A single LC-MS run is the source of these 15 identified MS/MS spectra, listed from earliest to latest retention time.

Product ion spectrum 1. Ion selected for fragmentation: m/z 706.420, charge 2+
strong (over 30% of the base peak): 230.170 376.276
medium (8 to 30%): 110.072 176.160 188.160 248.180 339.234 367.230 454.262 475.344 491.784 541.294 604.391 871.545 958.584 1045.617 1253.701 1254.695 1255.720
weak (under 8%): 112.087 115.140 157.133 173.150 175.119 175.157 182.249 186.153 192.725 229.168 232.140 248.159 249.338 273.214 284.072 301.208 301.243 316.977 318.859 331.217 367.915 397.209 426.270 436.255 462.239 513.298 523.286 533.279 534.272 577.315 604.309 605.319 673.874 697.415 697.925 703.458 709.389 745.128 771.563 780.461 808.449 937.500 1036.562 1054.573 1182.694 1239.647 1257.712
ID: [+229.1629]-HSSPAVEVK[+229.1629]
Reliability: 99%
Elemental formula: C57[13C]8H108N14[15N]2O18
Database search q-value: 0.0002
Matched peaks: 230.170 -> whole tag, 376.276 -> y1, 871.545 -> y6, 367.230 -> b1, 1045.617 -> y8, 475.344 -> y2, 454.262 -> b2, 110.072 -> immonium H, 339.234 -> a1, 541.294 -> b3, 604.391 -> y3, 958.584 -> y7, 1036.562 -> b8, 523.286 -> b3-H2O, 937.500 -> b7, 709.389 -> b5, 780.461 -> a6, 697.415 -> parent-H2O²⁺, 426.270 -> a2, 808.449 -> b6, 397.209 -> internal-PAVE, 703.458 -> y4, 436.255 -> b2-H2O, 513.298 -> a3

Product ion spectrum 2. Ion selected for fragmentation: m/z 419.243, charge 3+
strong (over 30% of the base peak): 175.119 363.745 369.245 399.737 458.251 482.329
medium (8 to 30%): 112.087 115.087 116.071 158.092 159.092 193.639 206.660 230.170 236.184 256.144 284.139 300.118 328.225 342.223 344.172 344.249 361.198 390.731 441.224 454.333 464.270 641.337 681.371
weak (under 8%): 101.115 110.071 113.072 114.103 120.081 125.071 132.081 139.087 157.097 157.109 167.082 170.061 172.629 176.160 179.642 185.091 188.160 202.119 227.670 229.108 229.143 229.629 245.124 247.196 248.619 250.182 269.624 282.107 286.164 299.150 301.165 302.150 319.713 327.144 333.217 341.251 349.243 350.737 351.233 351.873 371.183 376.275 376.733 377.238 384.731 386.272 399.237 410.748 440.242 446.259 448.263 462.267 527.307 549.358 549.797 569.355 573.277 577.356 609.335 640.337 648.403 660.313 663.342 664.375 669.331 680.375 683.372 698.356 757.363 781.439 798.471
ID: [+229.1629]-RIPSDPWR
Reliability: 99%
Elemental formula: C54[13C]4H91N16[15N]O14
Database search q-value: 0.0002
Matched peaks: 458.251 -> y3, 175.119 -> y1, 399.737 -> b5²⁺, 482.329 -> b2-NH3, 193.639 -> b1²⁺, 159.092 -> immonium W, 158.092 -> y1-NH3, 230.170 -> whole tag, 112.087 -> immonium R-NH3, 256.144 -> internal-PW-CO, 284.139 -> internal-PW, 441.224 -> y3-NH3, 361.198 -> y2, 344.172 -> y2-NH3, 390.731 -> b5-H2O²⁺, 342.223 -> b4²⁺, 300.118 -> internal-PSD, 229.629 -> y3²⁺, 448.263 -> b6²⁺, 386.272 -> b1, 757.363 -> y6, 660.313 -> y5, 157.097 -> internal-PS-CO, 185.091 -> internal-PS, 781.439 -> b5-NH3, 440.242 -> y3-H2O, 798.471 -> b5, 573.277 -> y4, 282.107 -> internal-PSD-H2O, 157.109 -> y1-H2O, 333.217 -> b4-H2O²⁺, 167.082 -> internal-PS-H2O, 250.182 -> b2²⁺

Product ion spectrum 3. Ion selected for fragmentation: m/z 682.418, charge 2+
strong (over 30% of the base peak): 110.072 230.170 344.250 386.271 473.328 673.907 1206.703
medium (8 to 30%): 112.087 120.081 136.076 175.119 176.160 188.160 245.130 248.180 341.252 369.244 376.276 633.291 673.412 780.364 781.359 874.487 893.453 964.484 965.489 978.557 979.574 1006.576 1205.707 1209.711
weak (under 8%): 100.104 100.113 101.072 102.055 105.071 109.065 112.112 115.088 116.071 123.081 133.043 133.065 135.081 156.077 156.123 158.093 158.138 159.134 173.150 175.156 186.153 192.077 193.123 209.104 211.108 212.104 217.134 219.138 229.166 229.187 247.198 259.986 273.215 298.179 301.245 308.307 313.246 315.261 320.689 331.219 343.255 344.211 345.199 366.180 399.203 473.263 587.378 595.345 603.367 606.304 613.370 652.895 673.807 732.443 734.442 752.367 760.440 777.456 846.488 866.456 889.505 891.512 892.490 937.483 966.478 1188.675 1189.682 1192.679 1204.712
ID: [+229.1629]-RPFFNPK[+229.1629]
Reliability: 95%
Elemental formula: C60[13C]8H104N14[15N]2O13
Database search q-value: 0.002
Matched peaks: 230.170 -> whole tag, 473.328 -> y2, 673.907 -> parent-NH3²⁺, 386.271 -> b1, 376.276 -> y1, 978.557 -> y6, 120.081 -> immonium F, 874.487 -> b5-NH3, 112.087 -> immonium R-NH3, 673.412 -> parent-H2O²⁺, 891.512 -> b5, 734.442 -> y4, 760.440 -> b4-NH3, 587.378 -> y3, 613.370 -> b3-NH3, 777.456 -> b4

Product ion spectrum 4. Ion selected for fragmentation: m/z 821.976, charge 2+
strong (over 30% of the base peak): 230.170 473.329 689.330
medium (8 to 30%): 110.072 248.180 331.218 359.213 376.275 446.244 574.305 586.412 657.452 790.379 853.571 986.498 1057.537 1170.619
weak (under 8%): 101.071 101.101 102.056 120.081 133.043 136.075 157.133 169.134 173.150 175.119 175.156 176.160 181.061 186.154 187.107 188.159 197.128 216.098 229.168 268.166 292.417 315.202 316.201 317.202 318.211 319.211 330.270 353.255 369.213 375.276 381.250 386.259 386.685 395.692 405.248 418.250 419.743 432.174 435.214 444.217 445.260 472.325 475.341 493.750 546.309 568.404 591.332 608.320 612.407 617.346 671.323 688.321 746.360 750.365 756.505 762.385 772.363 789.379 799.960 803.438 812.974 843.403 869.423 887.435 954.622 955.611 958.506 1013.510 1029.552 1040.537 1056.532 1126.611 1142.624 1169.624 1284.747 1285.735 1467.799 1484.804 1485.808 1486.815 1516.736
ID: [+229.1629]-ESQDTPVALPK[+229.1629]
Reliability: 99%
Elemental formula: C67[13C]8H125N15[15N]2O23
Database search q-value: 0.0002
Matched peaks: 473.329 -> y2, 230.170 -> whole tag, 689.330 -> b4, 790.379 -> b5, 376.275 -> y1, 1057.537 -> b8, 359.213 -> b1, 1170.619 -> b9, 986.498 -> b7, 586.412 -> y3, 853.571 -> y6, 331.218 -> a1, 574.305 -> b3, 446.244 -> b2, 657.452 -> y4, 954.622 -> y7, 268.166 -> internal-PVA, 958.506 -> a7, 762.385 -> a5, 169.134 -> internal-PV-CO, 772.363 -> b5-H2O, 812.974 -> parent-H2O²⁺, 197.128 -> internal-PV, 418.250 -> a2, 546.309 -> a3, 887.435 -> b6, 369.213 -> internal-TPVA, 1142.624 -> a9, 869.423 -> b6-H2O, 671.323 -> b4-H2O, 1284.747 -> y10, 101.071 -> immonium Q, 432.174 -> internal-SQDT, 568.404 -> y3-H2O, 381.250 -> internal-PVAL, 102.056 -> immonium E, 216.098 -> internal-SQ

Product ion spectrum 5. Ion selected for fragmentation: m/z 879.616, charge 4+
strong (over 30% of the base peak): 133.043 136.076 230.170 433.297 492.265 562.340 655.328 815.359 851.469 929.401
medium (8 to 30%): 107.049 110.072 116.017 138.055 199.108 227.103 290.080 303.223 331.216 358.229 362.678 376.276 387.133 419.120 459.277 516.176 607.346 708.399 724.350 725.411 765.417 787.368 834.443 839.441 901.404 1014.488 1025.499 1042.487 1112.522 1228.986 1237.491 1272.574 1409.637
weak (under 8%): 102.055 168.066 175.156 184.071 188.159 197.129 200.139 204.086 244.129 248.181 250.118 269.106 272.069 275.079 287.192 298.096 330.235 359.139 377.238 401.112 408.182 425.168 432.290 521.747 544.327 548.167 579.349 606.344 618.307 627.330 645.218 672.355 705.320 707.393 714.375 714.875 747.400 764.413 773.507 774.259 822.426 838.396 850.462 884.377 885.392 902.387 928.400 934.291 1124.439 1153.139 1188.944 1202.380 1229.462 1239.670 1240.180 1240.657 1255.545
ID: [+229.1629]-FDYC[+57.0215]NIPEC[+57.0215]EEEC[+57.0215]MHC[+57.0215]SGENYEGK[+229.1629]
Reliability: 99%
Elemental formula: C140[13C]8H217N35[15N]2O52S5
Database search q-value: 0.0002
Matched peaks: 929.401 -> b5, 433.297 -> y2, 230.170 -> whole tag, 492.265 -> b2, 136.076 -> immonium Y, 655.328 -> b3, 562.340 -> y3, 133.043 -> immonium C(cam), 815.359 -> b4, 110.072 -> immonium H, 376.276 -> y1, 227.103 -> internal-PE, 1042.487 -> b6, 1237.491 -> y18²⁺, 901.404 -> a5, 199.108 -> internal-PE-CO, 1272.574 -> y9, 387.133 -> internal-PEC[+57.0215], 839.441 -> y5, 1014.488 -> a6, 290.080 -> internal-EC[+57.0215], 1409.637 -> y10, 787.368 -> a4, 419.120 -> internal-EC[+57.0215]E, 516.176 -> internal-PEC[+57.0215]E, 645.218 -> internal-PEC[+57.0215]EE, 1124.439 -> y16²⁺, 544.327 -> y3-H2O, 377.238 -> b1, 275.079 -> internal-C[+57.0215]N, 774.259 -> internal-PEC[+57.0215]EEE, 272.069 -> internal-EC[+57.0215]-H2O, 548.167 -> internal-EC[+57.0215]EE, 705.320 -> y10²⁺, 298.096 -> internal-HC[+57.0215], 822.426 -> y5-NH3, 627.330 -> a3, 102.055 -> immonium E, 401.112 -> internal-EC[+57.0215]E-H2O, 707.393 -> y4-H2O, 269.106 -> internal-MH, 1255.545 -> y9-NH3

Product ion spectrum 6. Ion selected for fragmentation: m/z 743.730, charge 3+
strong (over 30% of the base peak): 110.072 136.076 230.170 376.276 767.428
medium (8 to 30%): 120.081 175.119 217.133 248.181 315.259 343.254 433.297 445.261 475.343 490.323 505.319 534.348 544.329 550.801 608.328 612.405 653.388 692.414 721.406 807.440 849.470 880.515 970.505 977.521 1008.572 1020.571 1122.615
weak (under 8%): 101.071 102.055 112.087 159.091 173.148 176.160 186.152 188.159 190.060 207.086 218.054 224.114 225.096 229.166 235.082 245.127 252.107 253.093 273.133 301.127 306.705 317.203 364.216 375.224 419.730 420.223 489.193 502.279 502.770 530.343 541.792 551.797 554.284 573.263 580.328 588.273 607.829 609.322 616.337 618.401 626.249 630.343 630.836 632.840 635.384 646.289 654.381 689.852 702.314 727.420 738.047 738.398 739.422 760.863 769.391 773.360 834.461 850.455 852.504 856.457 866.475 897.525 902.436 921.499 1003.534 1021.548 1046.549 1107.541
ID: [+229.1629]-IFYNLQNHYDGTTGK[+229.1629]
Reliability: 99%
Elemental formula: C96[13C]8H155N23[15N]2O29
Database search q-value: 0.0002
Matched peaks: 110.072 -> immonium H, 230.170 -> whole tag, 376.276 -> y1, 136.076 -> immonium Y, 767.428 -> b4, 692.414 -> y5, 807.440 -> y6, 343.254 -> b1, 970.505 -> y7, 490.323 -> b2, 433.297 -> y2, 880.515 -> b5, 1122.615 -> b7, 653.388 -> b3, 534.348 -> y3, 315.259 -> a1, 1008.572 -> b6, 120.081 -> immonium F, 252.107 -> internal-NH, 101.071 -> immonium Q, 630.343 -> b8²⁺, 224.114 -> internal-NH-CO, 769.391 -> b10²⁺, 554.284 -> y8²⁺, 738.047 -> parent-NH3³⁺

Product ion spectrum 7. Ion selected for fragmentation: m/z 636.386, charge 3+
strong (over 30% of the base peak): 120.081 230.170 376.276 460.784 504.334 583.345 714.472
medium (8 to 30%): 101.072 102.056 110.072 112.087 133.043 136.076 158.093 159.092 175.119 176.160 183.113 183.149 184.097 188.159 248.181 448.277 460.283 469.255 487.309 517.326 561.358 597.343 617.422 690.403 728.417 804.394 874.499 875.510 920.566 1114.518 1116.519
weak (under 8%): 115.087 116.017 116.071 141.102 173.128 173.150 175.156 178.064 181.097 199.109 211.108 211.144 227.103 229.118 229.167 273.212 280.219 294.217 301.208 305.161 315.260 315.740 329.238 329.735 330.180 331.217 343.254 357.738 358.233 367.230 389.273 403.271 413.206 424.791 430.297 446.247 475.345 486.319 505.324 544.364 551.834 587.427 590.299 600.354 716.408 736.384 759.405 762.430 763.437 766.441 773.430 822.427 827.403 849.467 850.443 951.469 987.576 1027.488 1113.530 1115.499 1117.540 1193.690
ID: [+229.1629]-K[+229.1629]AFDLC[+57.0215]PLQK[+229.1629]
Reliability: 99%
Elemental formula: C79[13C]12H150N17[15N]3O21S
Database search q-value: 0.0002
Matched peaks: 230.170 -> whole tag, 460.784 -> b4²⁺, 376.276 -> y1, 120.081 -> immonium F, 714.472 -> y4, 504.334 -> y2, 133.043 -> immonium C(cam), 597.343 -> b6²⁺, 920.566 -> b4, 517.326 -> b5²⁺, 617.422 -> y3, 101.072 -> immonium Q, 487.309 -> y2-NH3, 874.499 -> y5, 403.271 -> b3²⁺, 987.576 -> y6, 357.738 -> y4²⁺, 766.441 -> b9²⁺, 587.427 -> b1, 294.217 -> b1²⁺, 329.735 -> b2²⁺, 1193.690 -> b6
Another precursor seems to contribute: [+229.1629]-TDGSVDFFR [z=2] - 175.119 -> y1, 446.247 -> b2, 469.255 -> y3, 590.299 -> b4, 804.394 -> b6, 827.403 -> y7, 951.469 -> b7

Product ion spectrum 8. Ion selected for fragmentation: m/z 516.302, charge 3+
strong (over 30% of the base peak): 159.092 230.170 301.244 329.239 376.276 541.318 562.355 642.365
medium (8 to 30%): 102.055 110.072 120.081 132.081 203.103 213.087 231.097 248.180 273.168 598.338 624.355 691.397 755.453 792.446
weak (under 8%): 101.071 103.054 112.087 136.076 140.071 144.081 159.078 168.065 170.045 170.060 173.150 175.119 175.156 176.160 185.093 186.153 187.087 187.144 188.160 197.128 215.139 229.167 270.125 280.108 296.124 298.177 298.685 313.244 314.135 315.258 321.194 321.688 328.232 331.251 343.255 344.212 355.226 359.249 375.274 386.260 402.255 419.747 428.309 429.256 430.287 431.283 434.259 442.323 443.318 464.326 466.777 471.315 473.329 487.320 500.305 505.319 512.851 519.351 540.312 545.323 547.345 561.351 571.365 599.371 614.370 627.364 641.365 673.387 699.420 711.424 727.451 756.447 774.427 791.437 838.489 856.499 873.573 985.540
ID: [+229.1629]-VPDTITEWK[+229.1629]
Reliability: 99%
Elemental formula: C66[13C]8H117N13[15N]2O20
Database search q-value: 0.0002
Matched peaks: 230.170 -> whole tag, 376.276 -> y1, 329.239 -> b1, 541.318 -> b3, 642.365 -> b4, 562.355 -> y2, 159.092 -> immonium W, 301.244 -> a1, 203.103 -> internal-TE-CO, 792.446 -> y4, 624.355 -> b4-H2O, 273.168 -> y2-NH3²⁺, 691.397 -> y3, 102.055 -> immonium E, 755.453 -> b5, 231.097 -> internal-TE, 213.087 -> internal-PD, 614.370 -> a4, 838.489 -> b6-H2O, 727.451 -> a5, 673.387 -> y3-H2O, 187.144 -> internal-TI-CO, 314.135 -> internal-PDT, 185.093 -> internal-PD-CO, 197.128 -> internal-TI-H2O, 774.427 -> y4-H2O, 296.124 -> internal-PDT-H2O, 545.323 -> y2-NH3, 215.139 -> internal-TI, 856.499 -> b6, 359.249 -> y1-NH3, 985.540 -> b7

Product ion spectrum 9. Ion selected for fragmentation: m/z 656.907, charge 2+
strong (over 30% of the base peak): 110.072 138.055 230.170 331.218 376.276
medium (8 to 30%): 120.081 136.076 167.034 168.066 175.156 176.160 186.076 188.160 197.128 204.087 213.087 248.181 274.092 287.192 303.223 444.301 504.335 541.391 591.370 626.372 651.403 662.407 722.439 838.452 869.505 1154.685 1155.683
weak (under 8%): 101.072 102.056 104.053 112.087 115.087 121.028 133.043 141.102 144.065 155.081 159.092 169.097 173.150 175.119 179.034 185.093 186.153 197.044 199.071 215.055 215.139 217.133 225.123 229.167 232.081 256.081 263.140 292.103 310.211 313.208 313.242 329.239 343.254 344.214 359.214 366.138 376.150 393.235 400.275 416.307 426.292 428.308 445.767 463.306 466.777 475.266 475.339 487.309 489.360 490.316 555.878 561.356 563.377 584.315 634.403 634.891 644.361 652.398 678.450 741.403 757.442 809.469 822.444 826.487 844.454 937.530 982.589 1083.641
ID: [+229.1629]-TIFAFQK[+229.1629]
Reliability: 99%
Elemental formula: C58[13C]8H103N11[15N]2O14
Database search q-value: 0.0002
Matched peaks: 230.170 -> whole tag, 376.276 -> y1, 331.218 -> b1, 120.081 -> immonium F, 444.301 -> b2, 662.407 -> b4, 591.370 -> b3, 869.505 -> y5, 722.439 -> y4, 651.403 -> y3, 303.223 -> a1, 504.335 -> y2, 101.072 -> immonium Q, 809.469 -> b5, 982.589 -> y6, 416.307 -> a2, 563.377 -> a3, 937.530 -> b6, 426.292 -> b2-H2O, 487.309 -> y2-NH3

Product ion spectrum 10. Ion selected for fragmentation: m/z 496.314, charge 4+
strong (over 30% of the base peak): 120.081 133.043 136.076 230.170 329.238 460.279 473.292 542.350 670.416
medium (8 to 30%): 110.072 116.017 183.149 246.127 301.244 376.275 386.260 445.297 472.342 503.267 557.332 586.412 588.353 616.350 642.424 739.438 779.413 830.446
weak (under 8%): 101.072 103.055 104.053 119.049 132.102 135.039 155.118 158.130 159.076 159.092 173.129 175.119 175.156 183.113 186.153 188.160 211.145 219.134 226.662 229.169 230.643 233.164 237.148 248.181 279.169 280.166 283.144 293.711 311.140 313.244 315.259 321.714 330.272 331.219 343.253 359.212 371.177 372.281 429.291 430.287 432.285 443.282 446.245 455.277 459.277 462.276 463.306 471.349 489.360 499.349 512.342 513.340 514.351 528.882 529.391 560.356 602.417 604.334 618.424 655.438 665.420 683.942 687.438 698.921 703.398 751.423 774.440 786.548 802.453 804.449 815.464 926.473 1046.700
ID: [+229.1629]-ESGLYFIK[+229.1629]PLK[+229.1629]
Reliability: 99%
Elemental formula: C87[13C]12H159N16[15N]3O22
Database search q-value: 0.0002
Matched peaks: 230.170 -> whole tag, 136.076 -> immonium Y, 120.081 -> immonium F, 616.350 -> b4, 586.412 -> y3, 376.275 -> y1, 503.267 -> b3, 779.413 -> b5, 472.342 -> y4²⁺, 588.353 -> a4, 528.882 -> y5²⁺, 602.417 -> y6²⁺, 489.360 -> y2, 446.245 -> b2, 359.212 -> b1, 471.349 -> y2-H2O, 926.473 -> b6, 751.423 -> a5, 293.711 -> y3²⁺, 683.942 -> y7²⁺, 331.219 -> a1, 698.921 -> b8²⁺

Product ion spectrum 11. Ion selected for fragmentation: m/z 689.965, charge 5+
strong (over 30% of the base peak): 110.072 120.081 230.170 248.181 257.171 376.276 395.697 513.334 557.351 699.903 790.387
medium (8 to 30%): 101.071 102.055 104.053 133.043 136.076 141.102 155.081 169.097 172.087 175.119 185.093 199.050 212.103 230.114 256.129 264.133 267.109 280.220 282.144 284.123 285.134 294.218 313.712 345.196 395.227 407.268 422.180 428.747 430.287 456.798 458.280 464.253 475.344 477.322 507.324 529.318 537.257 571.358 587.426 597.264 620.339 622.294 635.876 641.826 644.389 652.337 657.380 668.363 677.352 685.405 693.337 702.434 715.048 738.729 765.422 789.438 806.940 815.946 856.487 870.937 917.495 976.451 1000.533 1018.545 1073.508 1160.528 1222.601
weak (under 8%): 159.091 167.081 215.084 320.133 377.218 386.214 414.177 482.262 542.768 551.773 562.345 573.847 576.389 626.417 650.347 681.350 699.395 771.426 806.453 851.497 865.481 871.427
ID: [+229.1629]-K[+229.1629]PEVTQEQMTVFHEALAC[+57.0215]M[+15.9949]DLHK[+229.1629]
Reliability: 99%
Elemental formula: C142[13C]12H248N35[15N]3O44S3
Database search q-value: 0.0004
Matched peaks: 110.072 -> immonium H, 230.170 -> whole tag, 376.276 -> y1, 120.081 -> immonium F, 699.903 -> b8²⁺, 513.334 -> y2, 257.171 -> y2²⁺, 806.940 -> b10-H2O²⁺, 635.876 -> b7²⁺, 571.358 -> b6²⁺, 815.946 -> b10²⁺, 101.071 -> immonium Q, 765.422 -> b9²⁺, 104.053 -> immonium M, 507.324 -> b5²⁺, 133.043 -> immonium C(cam), 738.729 -> b15³⁺, 102.055 -> immonium E, 407.268 -> b3²⁺, 294.218 -> b1²⁺, 715.048 -> b14³⁺, 620.339 -> y9-CH4SO²⁺, 313.712 -> y3²⁺, 456.798 -> b4²⁺, 587.426 -> b1, 652.337 -> y9²⁺, 562.345 -> b6-H2O²⁺, 865.481 -> b11²⁺, 626.417 -> y3, 414.177 -> internal-FHE

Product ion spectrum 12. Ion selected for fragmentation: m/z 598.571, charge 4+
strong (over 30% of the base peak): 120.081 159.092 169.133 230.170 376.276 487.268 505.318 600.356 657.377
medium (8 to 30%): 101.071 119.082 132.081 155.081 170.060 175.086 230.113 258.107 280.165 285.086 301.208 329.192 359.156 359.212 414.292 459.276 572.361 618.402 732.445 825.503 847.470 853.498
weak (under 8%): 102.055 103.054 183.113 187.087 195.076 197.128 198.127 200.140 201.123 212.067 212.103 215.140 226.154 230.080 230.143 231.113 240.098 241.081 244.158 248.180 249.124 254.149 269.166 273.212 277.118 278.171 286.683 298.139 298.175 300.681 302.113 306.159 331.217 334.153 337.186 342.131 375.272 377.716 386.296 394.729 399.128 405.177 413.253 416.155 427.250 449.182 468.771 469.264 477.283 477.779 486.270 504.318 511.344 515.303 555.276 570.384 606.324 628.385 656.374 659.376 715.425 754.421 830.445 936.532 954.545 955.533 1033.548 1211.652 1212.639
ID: [+229.1629]-EQIGPVTQEFWDNLEK[+229.1629]
Reliability: 95%
Elemental formula: C103[13C]8H169N23[15N]2O33
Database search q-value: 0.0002
Matched peaks: 505.318 -> y2, 657.377 -> b4, 487.268 -> b2, 376.276 -> y1, 159.092 -> immonium W, 120.081 -> immonium F, 230.170 -> whole tag, 600.356 -> b3, 169.133 -> internal-PV-CO, 230.113 -> internal-TQ, 359.212 -> b1, 853.498 -> b6, 618.402 -> y3, 572.361 -> a3, 359.156 -> internal-TQE, 258.107 -> internal-QE, 847.470 -> y5, 459.276 -> a2, 155.081 -> internal-GP, 732.445 -> y4, 825.503 -> a6, 280.165 -> internal-PVT-H2O, 101.071 -> immonium Q, 954.545 -> b7, 212.103 -> internal-TQ-H2O, 830.445 -> y5-NH3, 302.113 -> internal-WD, 102.055 -> immonium E, 197.128 -> internal-PV, 1211.652 -> b9, 240.098 -> internal-QE-H2O, 298.175 -> internal-PVT, 331.217 -> a1, 469.264 -> b2-H2O, 334.153 -> internal-FW, 249.124 -> internal-EF-CO, 555.276 -> internal-PVTQE, 715.425 -> y4-NH3, 1033.548 -> y6, 449.182 -> internal-FWD, 306.159 -> internal-FW-CO, 936.532 -> b7-H2O, 183.113 -> internal-VT-H2O, 254.149 -> internal-GPV, 244.158 -> y2-H2O²⁺, 201.123 -> internal-VT, 416.155 -> internal-WDN, 277.118 -> internal-EF, 405.177 -> internal-QEF

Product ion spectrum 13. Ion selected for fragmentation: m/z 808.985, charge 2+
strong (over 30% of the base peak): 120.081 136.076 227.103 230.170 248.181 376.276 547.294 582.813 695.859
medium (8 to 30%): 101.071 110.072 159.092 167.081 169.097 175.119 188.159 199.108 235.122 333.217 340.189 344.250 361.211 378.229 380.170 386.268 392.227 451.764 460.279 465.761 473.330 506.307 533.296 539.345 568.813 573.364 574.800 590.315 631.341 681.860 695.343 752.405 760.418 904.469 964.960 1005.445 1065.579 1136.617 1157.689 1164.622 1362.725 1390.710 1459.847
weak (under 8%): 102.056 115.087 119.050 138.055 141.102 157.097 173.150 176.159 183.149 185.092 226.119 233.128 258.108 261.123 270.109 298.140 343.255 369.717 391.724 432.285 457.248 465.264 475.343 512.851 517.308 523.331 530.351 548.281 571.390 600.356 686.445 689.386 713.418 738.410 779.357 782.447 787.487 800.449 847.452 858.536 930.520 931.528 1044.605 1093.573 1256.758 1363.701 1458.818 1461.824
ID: [+229.1629]-MVIITALETIQR
Reliability: 90%
Elemental formula: C69[13C]4H130N17[15N]O20S
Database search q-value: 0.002
Matched peaks: 230.170 -> whole tag, 175.119 -> y1, 361.211 -> b1, 460.279 -> b2, 333.217 -> a1, 573.364 -> b3, 1157.689 -> y10, 101.071 -> immonium Q, 931.528 -> y8, 102.056 -> immonium E, 517.308 -> y4, 1044.605 -> y9, 1256.758 -> y11, 432.285 -> a2, 787.487 -> b5, 858.536 -> b6, 686.445 -> b4

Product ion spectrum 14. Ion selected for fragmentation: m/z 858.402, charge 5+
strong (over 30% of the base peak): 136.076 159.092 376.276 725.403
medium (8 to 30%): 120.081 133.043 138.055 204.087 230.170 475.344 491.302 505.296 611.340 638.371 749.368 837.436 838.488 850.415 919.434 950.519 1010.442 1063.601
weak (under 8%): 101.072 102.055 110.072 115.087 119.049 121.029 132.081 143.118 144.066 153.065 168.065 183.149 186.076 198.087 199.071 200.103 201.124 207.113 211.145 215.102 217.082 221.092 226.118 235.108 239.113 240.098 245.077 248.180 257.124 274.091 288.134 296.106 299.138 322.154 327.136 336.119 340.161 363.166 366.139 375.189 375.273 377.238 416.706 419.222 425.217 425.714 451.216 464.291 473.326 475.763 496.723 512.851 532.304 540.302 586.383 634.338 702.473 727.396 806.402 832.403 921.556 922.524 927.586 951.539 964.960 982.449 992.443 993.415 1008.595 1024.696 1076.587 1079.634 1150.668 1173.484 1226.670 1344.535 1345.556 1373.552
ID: [+229.1629]-FQEDTC[+57.0215]YGDAGSAFAVHDQDEDTWYAAGILSFDK[+229.1629]
Reliability: 90%
Elemental formula: C185[13C]8H273N43[15N]2O64S
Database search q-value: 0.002
Matched peaks: 136.076 -> immonium Y, 159.092 -> immonium W, 376.276 -> y1, 725.403 -> y4, 230.170 -> whole tag, 638.371 -> y3, 838.488 -> y5, 491.302 -> y2, 749.368 -> b4, 1010.442 -> b6, 120.081 -> immonium F, 850.415 -> b5, 133.043 -> immonium C(cam), 505.296 -> b2, 634.338 -> b3, 377.238 -> b1, 832.403 -> b5-H2O, 336.119 -> internal-YGD, 1008.595 -> y7, 235.108 -> internal-YA, 207.113 -> internal-YA-CO, 110.072 -> immonium H, 982.449 -> a6, 1345.556 -> b9, 200.103 -> internal-AAG, 101.072 -> immonium Q, 1079.634 -> y8, 992.443 -> b6-H2O, 245.077 -> internal-ED, 288.134 -> internal-TW, 993.415 -> b6-NH3, 201.124 -> internal-LS, 1150.668 -> y9, 102.055 -> immonium E, 217.082 -> internal-DT, 221.092 -> internal-YG, 199.071 -> internal-DT-H2O, 363.166 -> internal-GSAF

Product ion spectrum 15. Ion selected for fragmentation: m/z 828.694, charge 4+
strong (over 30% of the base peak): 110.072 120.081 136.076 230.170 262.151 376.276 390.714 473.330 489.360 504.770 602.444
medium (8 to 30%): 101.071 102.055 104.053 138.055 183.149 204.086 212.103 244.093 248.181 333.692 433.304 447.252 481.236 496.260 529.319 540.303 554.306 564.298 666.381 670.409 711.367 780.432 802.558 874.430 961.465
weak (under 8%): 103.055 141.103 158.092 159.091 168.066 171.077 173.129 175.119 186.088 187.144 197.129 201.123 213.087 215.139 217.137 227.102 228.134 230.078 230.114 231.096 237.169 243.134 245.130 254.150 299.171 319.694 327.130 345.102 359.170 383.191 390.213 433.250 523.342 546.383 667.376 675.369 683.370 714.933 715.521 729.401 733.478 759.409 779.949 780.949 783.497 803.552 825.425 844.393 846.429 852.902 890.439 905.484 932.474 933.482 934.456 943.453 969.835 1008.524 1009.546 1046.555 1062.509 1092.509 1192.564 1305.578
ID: [+229.1629]-YGGGFYSTQDTINAIEGLTEYSLLIK[+229.1629]
Reliability: 90%
Elemental formula: C146[13C]8H237N31[15N]2O47
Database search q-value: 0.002
Matched peaks: 376.276 -> y1, 489.360 -> y2, 120.081 -> immonium F, 136.076 -> immonium Y, 230.170 -> whole tag, 602.444 -> y3, 711.367 -> b5, 874.430 -> b6, 961.465 -> b7, 564.298 -> b4, 102.055 -> immonium E, 101.071 -> immonium Q, 802.558 -> y5, 1062.509 -> b8, 299.171 -> internal-INA, 943.453 -> b7-H2O, 715.521 -> y4, 683.370 -> a5, 846.429 -> a6

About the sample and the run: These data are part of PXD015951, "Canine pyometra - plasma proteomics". The origin of the sample is Canis lupus familiaris. Plasma proteome profiles of dogs with pyometra, a uterine inflammatory disease from secondary bacterial infection, were compared with clinically healthy dogs. Six healthy and six affected bitches were analysed with TMT sixplex labelling, with a pooled internal standard in each set. Sample details: material: blood plasma. The peptides come from proteins digested with trypsin. The data come from Q Exactive Plus.